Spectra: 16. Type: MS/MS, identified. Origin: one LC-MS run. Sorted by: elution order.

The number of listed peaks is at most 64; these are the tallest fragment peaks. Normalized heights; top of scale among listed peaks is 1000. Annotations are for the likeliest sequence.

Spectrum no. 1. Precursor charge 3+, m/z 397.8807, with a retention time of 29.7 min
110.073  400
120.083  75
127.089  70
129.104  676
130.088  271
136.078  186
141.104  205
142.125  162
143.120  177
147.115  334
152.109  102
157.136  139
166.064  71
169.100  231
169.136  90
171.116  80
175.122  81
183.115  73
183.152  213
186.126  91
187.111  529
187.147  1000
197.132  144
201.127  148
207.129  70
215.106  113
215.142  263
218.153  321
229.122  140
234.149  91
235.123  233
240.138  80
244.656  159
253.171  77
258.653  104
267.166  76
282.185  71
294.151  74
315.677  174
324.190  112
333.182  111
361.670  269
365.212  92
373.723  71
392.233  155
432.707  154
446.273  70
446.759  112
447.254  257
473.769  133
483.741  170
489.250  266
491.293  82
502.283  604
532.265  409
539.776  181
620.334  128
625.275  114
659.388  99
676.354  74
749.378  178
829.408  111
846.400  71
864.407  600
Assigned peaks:
m/z 187.147: a2
m/z 129.104: y1-H2O
m/z 864.407: y7
m/z 147.115: y1
m/z 130.088: y1-NH3
m/z 489.250: y8^2
m/z 215.142: b2
m/z 539.776: y9^2
m/z 749.378: y6
m/z 432.707: y7^2
m/z 197.132: b2-H2O
m/z 620.334: y5
m/z 234.149: y2
m/z 491.293: y4
m/z 846.400: y7-H2O
Best match: LTLDEEEKSK
Match probability: 0.99

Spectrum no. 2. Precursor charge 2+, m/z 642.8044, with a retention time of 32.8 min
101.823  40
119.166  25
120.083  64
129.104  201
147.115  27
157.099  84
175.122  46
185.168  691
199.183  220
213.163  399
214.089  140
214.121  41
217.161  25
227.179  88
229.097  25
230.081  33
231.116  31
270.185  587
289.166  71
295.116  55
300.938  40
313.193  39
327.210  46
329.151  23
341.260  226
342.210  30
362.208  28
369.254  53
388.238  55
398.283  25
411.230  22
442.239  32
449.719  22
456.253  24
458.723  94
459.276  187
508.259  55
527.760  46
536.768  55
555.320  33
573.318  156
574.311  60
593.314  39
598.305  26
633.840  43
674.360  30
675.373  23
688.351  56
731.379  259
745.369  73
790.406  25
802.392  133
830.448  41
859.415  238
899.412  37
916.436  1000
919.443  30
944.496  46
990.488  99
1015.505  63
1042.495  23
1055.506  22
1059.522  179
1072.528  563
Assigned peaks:
m/z 129.104: y1-H2O
m/z 990.488: y9
m/z 120.083: imm. F
m/z 295.116: b2
m/z 231.116: b2-CH4SO
m/z 919.443: y8
m/z 362.208: y3
m/z 147.115: y1
m/z 790.406: y7
m/z 675.373: y6
Best match: FM[Oxidation]AEDEAIQSK
Match probability: 0.90
Likely interfering peptide: IIDNVGGEQNVK (2+), giving b2 227.179, b3 342.210, b4 456.253, b5 555.320, y6 674.360, y7 731.379, y8 830.448, y9 944.496, y10 1059.522

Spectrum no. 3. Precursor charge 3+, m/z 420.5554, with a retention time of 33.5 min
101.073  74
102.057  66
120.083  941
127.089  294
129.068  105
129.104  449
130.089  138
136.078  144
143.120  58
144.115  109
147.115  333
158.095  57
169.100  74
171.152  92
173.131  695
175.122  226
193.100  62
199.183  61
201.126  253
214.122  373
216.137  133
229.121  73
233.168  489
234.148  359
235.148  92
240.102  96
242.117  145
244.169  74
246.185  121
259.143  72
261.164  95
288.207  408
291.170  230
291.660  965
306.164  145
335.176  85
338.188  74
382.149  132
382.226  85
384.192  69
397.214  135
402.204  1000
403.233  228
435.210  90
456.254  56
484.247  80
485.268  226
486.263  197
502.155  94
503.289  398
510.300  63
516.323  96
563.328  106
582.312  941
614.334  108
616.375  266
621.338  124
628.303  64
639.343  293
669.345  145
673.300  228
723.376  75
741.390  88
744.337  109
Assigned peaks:
m/z 288.207: y2
m/z 673.300: b6
m/z 403.233: y3
m/z 175.122: y1
m/z 744.337: b7
m/z 516.323: y4
m/z 741.390: y7-H2O
m/z 102.057: imm. E
m/z 158.095: y1-NH3
Best match: NRTEGDALDLR
Match probability: 0.90

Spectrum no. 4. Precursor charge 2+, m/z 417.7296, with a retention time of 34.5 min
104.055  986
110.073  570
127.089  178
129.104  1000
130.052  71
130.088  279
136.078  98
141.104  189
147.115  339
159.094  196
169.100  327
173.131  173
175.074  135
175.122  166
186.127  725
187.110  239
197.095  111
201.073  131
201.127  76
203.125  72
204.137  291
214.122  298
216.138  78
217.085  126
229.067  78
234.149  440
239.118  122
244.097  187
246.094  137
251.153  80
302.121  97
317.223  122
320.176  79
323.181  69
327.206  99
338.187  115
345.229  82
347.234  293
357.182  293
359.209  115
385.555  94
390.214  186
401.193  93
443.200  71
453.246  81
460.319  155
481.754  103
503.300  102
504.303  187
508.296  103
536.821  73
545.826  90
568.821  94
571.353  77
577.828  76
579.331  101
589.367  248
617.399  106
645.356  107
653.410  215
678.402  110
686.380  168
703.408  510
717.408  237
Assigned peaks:
m/z 129.104: y1-H2O
m/z 104.055: imm. M
m/z 703.408: y6
m/z 234.149: y2
m/z 147.115: y1
m/z 347.234: y3
m/z 357.182: int(NEL)
m/z 130.088: y1-NH3
m/z 589.367: y5
m/z 686.380: y6-NH3
m/z 460.319: y4
m/z 246.094: b2
m/z 216.138: y2-H2O
m/z 229.067: b2-NH3
m/z 571.353: y5-H2O
Best match: MNELLSK
Match probability: 0.99

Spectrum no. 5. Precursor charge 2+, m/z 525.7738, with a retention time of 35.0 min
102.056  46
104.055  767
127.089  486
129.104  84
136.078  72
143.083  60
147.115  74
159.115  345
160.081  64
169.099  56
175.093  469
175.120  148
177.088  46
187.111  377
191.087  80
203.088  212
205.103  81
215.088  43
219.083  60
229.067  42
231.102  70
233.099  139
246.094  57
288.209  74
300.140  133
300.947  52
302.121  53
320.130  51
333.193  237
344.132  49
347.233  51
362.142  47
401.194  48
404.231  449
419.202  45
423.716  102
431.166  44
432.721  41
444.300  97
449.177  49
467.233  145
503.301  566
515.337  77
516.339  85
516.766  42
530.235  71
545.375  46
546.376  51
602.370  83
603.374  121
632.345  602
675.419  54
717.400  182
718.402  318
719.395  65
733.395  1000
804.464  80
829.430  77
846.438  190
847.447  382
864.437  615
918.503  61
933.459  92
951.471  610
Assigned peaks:
m/z 733.395: y7
m/z 104.055: imm. M
m/z 864.437: y8
m/z 951.471: y9
m/z 632.345: y6
m/z 503.301: y5
m/z 404.231: y4
m/z 187.111: b2
m/z 159.115: a2
m/z 333.193: y3
m/z 175.120: y1
m/z 467.233: y9-H2O^2
m/z 233.099: int(MT)
m/z 300.140: b3-H2O
m/z 423.716: y8-H2O^2
m/z 933.459: y9-H2O
m/z 205.103: int(MT-CO)
m/z 191.087: int(SM-CO)
m/z 530.235: b5-H2O
m/z 231.102: int(TE)
m/z 219.083: int(SM)
m/z 169.099: b2-H2O
m/z 302.121: int(SMT-H2O)
m/z 320.130: int(SMT)
m/z 449.177: int(SMTE)
m/z 344.132: int(MTE-H2O)
m/z 401.194: b4-H2O
m/z 362.142: int(MTE)
m/z 102.056: imm. E
m/z 419.202: b4
m/z 215.088: int(MT-H2O)
m/z 516.766: precursor-H2O^2
m/z 432.721: y8^2
Best match: VSMTEVAGTR
Match probability: 0.99

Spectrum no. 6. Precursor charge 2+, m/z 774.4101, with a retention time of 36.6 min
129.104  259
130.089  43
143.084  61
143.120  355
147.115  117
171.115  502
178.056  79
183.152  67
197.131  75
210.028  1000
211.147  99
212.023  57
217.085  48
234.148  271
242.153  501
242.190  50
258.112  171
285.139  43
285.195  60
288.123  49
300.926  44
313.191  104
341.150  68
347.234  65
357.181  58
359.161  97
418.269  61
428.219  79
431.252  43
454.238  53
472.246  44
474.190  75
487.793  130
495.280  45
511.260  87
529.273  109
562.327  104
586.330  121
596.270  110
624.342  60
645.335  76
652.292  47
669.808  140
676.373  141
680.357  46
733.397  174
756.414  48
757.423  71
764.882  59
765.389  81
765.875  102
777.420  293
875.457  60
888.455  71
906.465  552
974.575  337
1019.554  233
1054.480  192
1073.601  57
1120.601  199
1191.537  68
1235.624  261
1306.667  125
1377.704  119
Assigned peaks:
m/z 906.465: y9
m/z 171.115: b2
m/z 242.153: b3
m/z 143.120: a2
m/z 777.420: y8
m/z 234.148: y2
m/z 1235.624: y12
m/z 129.104: y1-H2O
m/z 1019.554: y10
m/z 1120.601: y11
m/z 258.112: int(AAD)
m/z 676.373: y7
m/z 1306.667: y13
m/z 1377.704: y14
m/z 147.115: y1
m/z 529.273: b6
m/z 562.327: y6
m/z 313.191: b4
m/z 359.161: int(AADT)
m/z 511.260: b6-H2O
m/z 428.219: b5
m/z 888.455: y9-H2O
m/z 347.234: y3
m/z 143.084: int(AA)
m/z 418.269: y4
m/z 285.195: a4
m/z 624.342: b7-H2O
m/z 357.181: int(VAAD)
m/z 288.123: int(ADT)
m/z 217.085: int(DT)
m/z 680.357: y14-H2O^2
m/z 130.089: y1-NH3
Best match: AVAADTIETNGSAISK
Match probability: 0.99

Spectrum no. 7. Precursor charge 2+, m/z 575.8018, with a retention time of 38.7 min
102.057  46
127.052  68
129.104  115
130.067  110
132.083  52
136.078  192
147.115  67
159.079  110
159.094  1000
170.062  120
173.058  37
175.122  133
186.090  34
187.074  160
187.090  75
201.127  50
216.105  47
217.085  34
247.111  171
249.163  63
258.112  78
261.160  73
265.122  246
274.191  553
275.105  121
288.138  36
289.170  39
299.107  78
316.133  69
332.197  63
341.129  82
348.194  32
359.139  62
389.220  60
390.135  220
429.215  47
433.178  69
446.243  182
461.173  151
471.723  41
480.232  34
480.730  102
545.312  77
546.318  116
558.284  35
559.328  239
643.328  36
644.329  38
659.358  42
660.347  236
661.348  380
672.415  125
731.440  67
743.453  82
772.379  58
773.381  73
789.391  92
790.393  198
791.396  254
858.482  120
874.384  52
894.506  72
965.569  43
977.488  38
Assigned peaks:
m/z 265.122: a2
m/z 559.328: y5
m/z 390.135: b3-H2O
m/z 136.078: imm. Y
m/z 446.243: y4
m/z 461.173: b4-H2O
m/z 672.415: y6
m/z 275.105: b2-H2O
m/z 858.482: y8
m/z 129.104: y1-H2O
m/z 743.453: y7
m/z 261.160: y2
m/z 147.115: y1
m/z 332.197: y3
m/z 429.215: y4-NH3
m/z 102.057: a1
Best match: EYDALINANK
Match probability: 0.99

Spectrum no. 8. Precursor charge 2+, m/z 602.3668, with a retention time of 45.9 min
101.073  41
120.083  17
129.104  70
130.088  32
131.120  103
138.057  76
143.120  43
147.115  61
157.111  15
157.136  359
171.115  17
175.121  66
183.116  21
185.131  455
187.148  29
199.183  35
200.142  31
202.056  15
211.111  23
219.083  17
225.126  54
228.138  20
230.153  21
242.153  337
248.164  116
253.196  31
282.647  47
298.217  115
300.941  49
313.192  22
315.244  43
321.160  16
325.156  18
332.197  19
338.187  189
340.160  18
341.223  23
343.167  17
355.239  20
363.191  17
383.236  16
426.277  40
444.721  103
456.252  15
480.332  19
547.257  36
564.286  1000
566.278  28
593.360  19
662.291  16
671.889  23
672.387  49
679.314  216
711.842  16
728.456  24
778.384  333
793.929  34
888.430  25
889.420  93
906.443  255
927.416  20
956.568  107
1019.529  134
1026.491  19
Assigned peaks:
m/z 248.164: y2
m/z 956.568: b8
m/z 129.104: y1-H2O
m/z 147.115: y1
m/z 130.088: y1-NH3
m/z 728.456: b6
m/z 230.153: y2-H2O
m/z 480.332: b4
m/z 593.360: precursor-H2O^2
m/z 363.191: y3
m/z 120.083: imm. F
Best match: RPIITFIDTK
Match probability: 0.90

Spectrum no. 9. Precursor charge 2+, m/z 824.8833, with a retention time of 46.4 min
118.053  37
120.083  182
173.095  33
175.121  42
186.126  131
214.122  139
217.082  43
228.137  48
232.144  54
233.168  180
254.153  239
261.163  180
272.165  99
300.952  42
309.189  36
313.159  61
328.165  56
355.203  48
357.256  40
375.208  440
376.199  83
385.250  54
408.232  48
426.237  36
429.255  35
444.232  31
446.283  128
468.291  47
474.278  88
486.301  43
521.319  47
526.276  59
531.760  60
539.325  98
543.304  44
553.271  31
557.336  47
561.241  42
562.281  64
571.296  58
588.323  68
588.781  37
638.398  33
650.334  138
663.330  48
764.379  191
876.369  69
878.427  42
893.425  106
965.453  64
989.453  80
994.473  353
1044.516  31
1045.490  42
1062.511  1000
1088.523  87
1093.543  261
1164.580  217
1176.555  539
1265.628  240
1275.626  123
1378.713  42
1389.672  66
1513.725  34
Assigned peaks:
m/z 1088.523: y8
m/z 989.453: y7
m/z 876.369: y6
m/z 217.082: b2
m/z 561.241: b5
m/z 553.271: y4
Best match: SEMNVVIYC[Carbamidomethyl]YNEK
Match probability: 0.90
Likely interfering peptide: FLNVNPSNTTWSNR (2+), giving y1 175.121, b2 261.163, b3 375.208, y3 376.199, b4 474.278, y4 562.281, b5 588.323, y5 663.330, y6 764.379, y7 878.427, y8 965.453, y9 1062.511, y10 1176.555, y11 1275.626, y12 1389.672

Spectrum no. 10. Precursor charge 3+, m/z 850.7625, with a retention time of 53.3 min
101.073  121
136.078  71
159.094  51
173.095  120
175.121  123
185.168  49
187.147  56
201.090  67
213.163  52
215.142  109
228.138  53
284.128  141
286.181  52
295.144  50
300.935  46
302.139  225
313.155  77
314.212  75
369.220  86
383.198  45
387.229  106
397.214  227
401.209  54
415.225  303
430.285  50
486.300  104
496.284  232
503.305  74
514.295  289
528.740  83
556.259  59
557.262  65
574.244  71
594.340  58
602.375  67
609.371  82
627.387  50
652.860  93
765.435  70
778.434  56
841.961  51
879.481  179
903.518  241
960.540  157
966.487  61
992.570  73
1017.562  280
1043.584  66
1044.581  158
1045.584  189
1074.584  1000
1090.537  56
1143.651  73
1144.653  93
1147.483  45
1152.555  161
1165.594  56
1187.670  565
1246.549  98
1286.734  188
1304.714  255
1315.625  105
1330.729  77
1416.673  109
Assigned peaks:
m/z 1304.714: y11
m/z 879.481: y7
m/z 175.121: y1
m/z 101.073: imm. Q
m/z 1246.549: b10
m/z 652.860: y11^2
m/z 503.305: y4
m/z 992.570: y8
m/z 574.244: b9^2
m/z 136.078: imm. Y
m/z 765.435: y6
m/z 602.375: y5
m/z 1147.483: b9
Best match: NEM[Oxidation]ALHFQC[Carbamidomethyl]VPSQINYVINTR
Match probability: 0.90

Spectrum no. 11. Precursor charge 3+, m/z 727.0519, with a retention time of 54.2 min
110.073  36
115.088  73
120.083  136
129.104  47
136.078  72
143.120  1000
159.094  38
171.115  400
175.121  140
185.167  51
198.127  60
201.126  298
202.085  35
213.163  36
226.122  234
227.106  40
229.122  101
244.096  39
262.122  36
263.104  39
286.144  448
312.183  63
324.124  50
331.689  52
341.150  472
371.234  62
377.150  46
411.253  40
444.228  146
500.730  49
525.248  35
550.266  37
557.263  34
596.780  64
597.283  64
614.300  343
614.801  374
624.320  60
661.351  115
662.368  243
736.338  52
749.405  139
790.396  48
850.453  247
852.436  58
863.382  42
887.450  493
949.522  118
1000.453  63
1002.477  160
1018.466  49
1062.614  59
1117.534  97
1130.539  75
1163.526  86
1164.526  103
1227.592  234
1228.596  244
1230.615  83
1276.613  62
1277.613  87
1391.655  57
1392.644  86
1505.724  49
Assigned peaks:
m/z 850.453: y7
m/z 662.368: y5
m/z 175.121: y1
m/z 749.405: y6
m/z 949.522: y8
m/z 1117.534: b10
m/z 1230.615: b11
m/z 136.078: imm. Y
m/z 1000.453: b9-H2O
m/z 1062.614: y9
m/z 331.689: y5^2
m/z 500.730: b9-H2O^2
m/z 1018.466: b9
m/z 550.266: b10-H2O^2
Best match: KMDEQGIESVLVTSPYNLR
Match probability: 0.90

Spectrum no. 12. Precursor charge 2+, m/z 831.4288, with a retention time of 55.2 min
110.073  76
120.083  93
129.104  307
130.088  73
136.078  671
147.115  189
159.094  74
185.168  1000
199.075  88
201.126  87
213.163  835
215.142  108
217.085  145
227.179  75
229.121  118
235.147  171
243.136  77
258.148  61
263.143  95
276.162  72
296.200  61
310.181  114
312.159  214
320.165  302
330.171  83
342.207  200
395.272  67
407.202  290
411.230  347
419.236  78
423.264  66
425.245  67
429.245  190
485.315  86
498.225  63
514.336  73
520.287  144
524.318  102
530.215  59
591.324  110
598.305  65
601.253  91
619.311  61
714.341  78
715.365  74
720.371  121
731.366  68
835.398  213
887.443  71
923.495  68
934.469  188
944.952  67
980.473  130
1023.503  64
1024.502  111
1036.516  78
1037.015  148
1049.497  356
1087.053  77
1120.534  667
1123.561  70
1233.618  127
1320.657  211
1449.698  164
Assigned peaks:
m/z 185.168: a2
m/z 213.163: b2
m/z 1120.534: y10
m/z 1049.497: y9
m/z 411.230: b4-H2O
m/z 129.104: y1-H2O
m/z 407.202: y3
m/z 312.159: int(ESI-H2O)
m/z 835.398: y7
m/z 1320.657: y12
m/z 342.207: b3
m/z 429.245: b4
m/z 147.115: y1
m/z 934.469: y8
m/z 1449.698: y13
m/z 217.085: int(ES)
m/z 520.287: y4
m/z 1233.618: y11
m/z 720.371: y6
m/z 229.121: int(VE)
m/z 591.324: y5
m/z 524.318: b5-H2O
m/z 199.075: int(ES-H2O)
m/z 201.126: int(SI)
m/z 330.171: int(ESI)
m/z 130.088: y1-NH3
m/z 276.162: y2
m/z 258.148: y2-H2O
Best match: LVESIADVDEAIMEK
Match probability: 0.99

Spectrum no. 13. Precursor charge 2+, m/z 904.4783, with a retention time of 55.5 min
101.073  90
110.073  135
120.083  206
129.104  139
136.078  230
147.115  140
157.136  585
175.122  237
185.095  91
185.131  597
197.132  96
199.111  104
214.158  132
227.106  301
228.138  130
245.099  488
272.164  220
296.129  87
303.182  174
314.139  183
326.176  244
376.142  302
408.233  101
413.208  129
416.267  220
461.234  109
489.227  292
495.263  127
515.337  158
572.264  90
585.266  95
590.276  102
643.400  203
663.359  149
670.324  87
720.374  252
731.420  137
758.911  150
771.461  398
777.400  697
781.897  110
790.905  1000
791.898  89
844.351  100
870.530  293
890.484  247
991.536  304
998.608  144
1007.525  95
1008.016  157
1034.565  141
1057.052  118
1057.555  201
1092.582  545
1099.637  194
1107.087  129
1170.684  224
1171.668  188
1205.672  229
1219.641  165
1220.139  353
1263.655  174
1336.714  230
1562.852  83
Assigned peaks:
m/z 790.905: y15^2
m/z 777.400: y8
m/z 1092.582: y11
m/z 991.536: y10
m/z 376.142: int(PM[Oxidation]M)
m/z 489.227: int(PM[Oxidation]ML)
m/z 720.374: y7
m/z 890.484: y9
m/z 1336.714: y13
m/z 1205.672: y12
m/z 120.083: imm. F
m/z 758.911: y15-CH4SO^2
m/z 663.359: y6
m/z 147.115: y1
m/z 129.104: y1-H2O
m/z 228.138: b3
m/z 495.263: y4
m/z 781.897: y15-H2O^2
m/z 590.276: int(PM[Oxidation]MLT)
m/z 408.233: y3
m/z 585.266: b6-H2O
m/z 101.073: a2
Best match: AGVPM[Oxidation]MLTTLGGPASNFK
Match probability: 0.85
Likely interfering peptide: ALSPEVVGEEHYEVATQVQQVLQR (3+), giving y1 175.122, b2 185.131, b3 272.164, y2 303.182, y3 416.267, y4 515.337, y5 643.400, y6 771.461, y7 870.530, y9 1099.637, y10 1170.684

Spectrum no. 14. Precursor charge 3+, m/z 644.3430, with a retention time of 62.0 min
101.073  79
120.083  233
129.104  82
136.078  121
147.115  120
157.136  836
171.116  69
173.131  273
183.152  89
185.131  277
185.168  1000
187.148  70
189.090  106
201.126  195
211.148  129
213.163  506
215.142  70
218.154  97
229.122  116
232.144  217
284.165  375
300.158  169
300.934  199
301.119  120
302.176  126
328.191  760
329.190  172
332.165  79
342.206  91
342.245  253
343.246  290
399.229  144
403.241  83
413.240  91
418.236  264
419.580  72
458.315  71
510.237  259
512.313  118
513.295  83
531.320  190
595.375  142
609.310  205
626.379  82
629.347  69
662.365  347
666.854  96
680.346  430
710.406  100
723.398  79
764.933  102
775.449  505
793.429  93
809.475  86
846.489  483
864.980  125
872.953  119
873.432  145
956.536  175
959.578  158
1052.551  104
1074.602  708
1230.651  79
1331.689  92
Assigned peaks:
m/z 680.346: y6
m/z 284.165: b3-H2O
m/z 510.237: y4
m/z 120.083: imm. F
m/z 232.144: y2
m/z 609.310: y5
m/z 302.176: b3
m/z 136.078: imm. Y
m/z 189.090: b2
m/z 1052.551: y10
m/z 793.429: y7
m/z 332.165: y6-NH3^2
Best match: STIFPSFVGTTIAVYDGR
Match probability: 0.90
Likely interfering peptide: VLDLAIMIAEAK (2+), giving y1 147.115, b2 213.163, y2 218.154, b3 328.191, y4 418.236, b5 512.313, y5 531.320, y6 662.365, y7 775.449, y8 846.489, y9 959.578, y10 1074.602

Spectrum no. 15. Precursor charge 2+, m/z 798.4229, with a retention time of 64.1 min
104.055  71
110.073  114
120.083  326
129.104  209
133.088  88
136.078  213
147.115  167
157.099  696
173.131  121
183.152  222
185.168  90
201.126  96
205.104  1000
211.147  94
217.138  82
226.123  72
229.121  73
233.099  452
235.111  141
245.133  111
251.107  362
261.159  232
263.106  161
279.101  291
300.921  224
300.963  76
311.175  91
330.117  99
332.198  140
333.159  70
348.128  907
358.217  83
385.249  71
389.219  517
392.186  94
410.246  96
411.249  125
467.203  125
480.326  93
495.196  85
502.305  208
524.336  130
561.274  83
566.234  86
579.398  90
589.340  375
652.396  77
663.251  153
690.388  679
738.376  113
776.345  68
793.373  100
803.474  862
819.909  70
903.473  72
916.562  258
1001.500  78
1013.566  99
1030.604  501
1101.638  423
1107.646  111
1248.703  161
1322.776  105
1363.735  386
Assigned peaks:
m/z 205.104: a2
m/z 348.128: b3
m/z 803.474: y8
m/z 690.388: y7
m/z 389.219: y4
m/z 1030.604: y10
m/z 233.099: b2
m/z 1101.638: y11
m/z 1363.735: y13
m/z 589.340: y6
m/z 120.083: imm. F
m/z 916.562: y9
m/z 261.159: y2
m/z 129.104: y1-H2O
m/z 502.305: y5
m/z 147.115: y1
m/z 263.106: int(DF)
m/z 1248.703: y12
m/z 663.251: b6-NH3
m/z 235.111: int(DF-CO)
m/z 332.198: y3
m/z 467.203: a4
m/z 173.131: int(SL-CO)
m/z 793.373: b7
m/z 330.117: b3-H2O
m/z 1013.566: y10-NH3
m/z 201.126: int(SL)
m/z 566.234: b5
m/z 495.196: b4
m/z 104.055: imm. M
m/z 333.159: int(FAN)
m/z 776.345: b7-NH3
Best match: TMDFANLLTSLGANK
Match probability: 0.99

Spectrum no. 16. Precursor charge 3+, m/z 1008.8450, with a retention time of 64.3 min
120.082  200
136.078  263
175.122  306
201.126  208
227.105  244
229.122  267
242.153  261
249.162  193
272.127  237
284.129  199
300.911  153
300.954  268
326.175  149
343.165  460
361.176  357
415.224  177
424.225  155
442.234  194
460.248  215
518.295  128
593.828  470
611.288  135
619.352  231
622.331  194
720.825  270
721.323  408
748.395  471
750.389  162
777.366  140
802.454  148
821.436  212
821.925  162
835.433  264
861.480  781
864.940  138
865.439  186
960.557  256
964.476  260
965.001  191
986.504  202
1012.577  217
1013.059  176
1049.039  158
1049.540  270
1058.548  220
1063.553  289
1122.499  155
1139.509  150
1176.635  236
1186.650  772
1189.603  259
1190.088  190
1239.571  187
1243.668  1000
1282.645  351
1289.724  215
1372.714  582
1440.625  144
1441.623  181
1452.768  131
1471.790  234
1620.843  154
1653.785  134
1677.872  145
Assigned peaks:
m/z 1243.668: y11
m/z 861.480: y7
m/z 1186.650: y10
m/z 1372.714: y12
m/z 748.395: y6
m/z 593.828: y10^2
m/z 721.323: b14^2 13C
m/z 175.122: y1
m/z 720.825: b14^2
m/z 960.557: y8
m/z 1471.790: y13
m/z 619.352: y5
m/z 284.129: int(EGP)
m/z 622.331: y11^2
m/z 415.224: int(LVSD)
m/z 1122.499: b11-NH3
m/z 1139.509: b11
m/z 326.175: int(PEV)
m/z 777.366: b15^2
m/z 611.288: b12-NH3^2
m/z 518.295: y4
Best match: ETNDGSDHGLLVSDIVEGPEVIETLTER
Match probability: 0.90

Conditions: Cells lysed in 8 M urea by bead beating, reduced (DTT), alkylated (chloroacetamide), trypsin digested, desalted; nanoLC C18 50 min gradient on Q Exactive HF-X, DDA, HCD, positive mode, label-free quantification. Experimental condition: material: bacterial cells; medium: meat simulation medium; time: exponential growth phase. The enzyme used for digestion was trypsin. The instrument in this experiment was Q Exactive HF-X; ions were fragmented by HCD.